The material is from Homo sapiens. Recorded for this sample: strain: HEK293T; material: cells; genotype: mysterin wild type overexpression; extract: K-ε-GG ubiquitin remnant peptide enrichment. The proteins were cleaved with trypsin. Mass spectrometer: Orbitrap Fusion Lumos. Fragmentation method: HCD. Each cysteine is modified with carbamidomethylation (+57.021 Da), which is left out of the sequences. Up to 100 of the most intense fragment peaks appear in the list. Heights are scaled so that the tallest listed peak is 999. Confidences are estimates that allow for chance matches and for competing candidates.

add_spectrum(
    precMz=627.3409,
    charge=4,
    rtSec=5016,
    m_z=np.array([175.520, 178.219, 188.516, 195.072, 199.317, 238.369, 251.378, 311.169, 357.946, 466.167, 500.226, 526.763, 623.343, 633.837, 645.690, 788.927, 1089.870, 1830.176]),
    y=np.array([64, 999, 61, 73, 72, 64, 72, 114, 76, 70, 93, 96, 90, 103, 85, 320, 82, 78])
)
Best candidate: LYQGINQLPNVIQALEK(+114.04)HEGK
Confidence: 0.50
Alternatives: LYQGINQLPNVIQALEKHEGK(+114.04), probability 0.10
Localization is not certain.
Neutral mass: 2505.334 Da
Fragment assignments (best match): 788.927: y_13^2, 633.837: y_10^2